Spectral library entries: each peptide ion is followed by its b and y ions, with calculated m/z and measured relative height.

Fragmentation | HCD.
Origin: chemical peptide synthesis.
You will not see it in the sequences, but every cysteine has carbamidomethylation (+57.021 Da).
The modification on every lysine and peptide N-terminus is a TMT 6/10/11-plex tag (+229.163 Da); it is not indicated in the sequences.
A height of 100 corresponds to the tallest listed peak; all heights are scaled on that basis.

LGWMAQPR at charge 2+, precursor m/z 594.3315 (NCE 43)
175.119 47 y1
272.172 49 y2
343.254 37 b1
400.276 71 b2
471.267 13 y4
586.355 100 b3
602.308 9 y5
717.396 60 b4
788.433 19 b5
845.409 20 y7
916.491 3 b6

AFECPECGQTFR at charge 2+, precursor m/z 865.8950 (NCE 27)
175.119 43 y1
301.207 94 b1
322.187 10 y2
423.235 11 y3
448.276 48 b2
551.294 4 y4
577.318 100 b3
577.740 6 y9(2+)
608.315 16 y5
737.349 77 b4
768.346 49 y6
897.388 7 y7
963.444 44 b6
994.441 64 y8
1123.475 11 b7
1154.472 54 y9
1180.496 6 b8
1283.514 21 y10
1308.555 14 b9
1409.603 6 b10
1430.583 32 y11
1556.671 7 b11

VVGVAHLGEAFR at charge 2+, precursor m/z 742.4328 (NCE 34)
175.119 40 y1
322.187 9 y2
329.239 100 b1
393.224 37 y3
396.750 27 b6(2+)
428.307 42 b2
453.292 11 b7(2+)
481.803 16 b8(2+)
485.328 27 b3
546.324 42 b9(2+)
578.317 7 y11(2+)
579.289 22 y5
581.843 36 b10(2+)
584.397 32 b4
655.434 41 b5
692.373 18 y6
792.493 21 b6
829.432 26 y7
900.469 43 y8
905.577 9 b7
999.537 11 y9
1056.558 55 y10
1091.641 12 b9
1155.627 73 y11
1162.678 11 b10
1309.747 15 b11

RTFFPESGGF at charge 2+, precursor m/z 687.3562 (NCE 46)
166.086 100 y1
223.108 43 y2
280.129 5 y3
367.161 3 y4
386.271 22 b1
439.758 22 b5(2+)
487.319 10 b2
504.279 24 b6(2+)
547.795 6 b7(2+)
576.306 2 b8(2+)
593.257 9 y6
634.387 25 b3
740.325 1 y7
781.456 25 b4
1007.551 7 b6

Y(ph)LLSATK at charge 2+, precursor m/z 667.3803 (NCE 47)
376.276 34 y1
473.200 100 b1
477.323 25 y2
548.361 17 y3
586.284 43 b2
635.393 24 y4
699.368 20 b3
748.477 8 y5
786.400 7 b4
857.437 2 b5
861.561 4 y6

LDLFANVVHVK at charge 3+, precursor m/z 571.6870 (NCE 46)
306.705 15 y3(2+)
343.254 14 b1
376.276 91 y1
458.281 100 b2
475.344 77 y2
571.365 80 b3
612.403 33 y3
711.471 7 y4
718.434 65 b4
789.471 44 b5
903.514 44 b6
1002.582 5 b7